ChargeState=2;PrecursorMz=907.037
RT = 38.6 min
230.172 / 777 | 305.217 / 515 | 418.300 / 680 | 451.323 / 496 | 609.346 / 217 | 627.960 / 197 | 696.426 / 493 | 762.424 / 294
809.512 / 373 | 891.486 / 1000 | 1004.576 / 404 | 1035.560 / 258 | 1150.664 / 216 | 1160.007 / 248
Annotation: 305.217 whole tag | 418.300 b1 | 451.323 y1 | 696.426 y4 | 809.512 y5 | 891.486 b5 | 1004.576 b6
First choice: (+304.21)-LSQEEILGSTK(+304.21) (99%)
Molecular formula: C67[13C]14H139N15[15N]4O26
Intensity explained: 64%
Cleavages seen: 5 of 10
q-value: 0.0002
From protein: Kinesin light chain 4 (Klc4, Q9DBS5)
Location: 17-27

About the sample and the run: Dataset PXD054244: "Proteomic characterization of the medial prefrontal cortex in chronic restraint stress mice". Source species: Mus musculus. The sample: material: medial prefrontal cortex. Proteins were digested with trypsin. Acquisition was done on Orbitrap Fusion Lumos.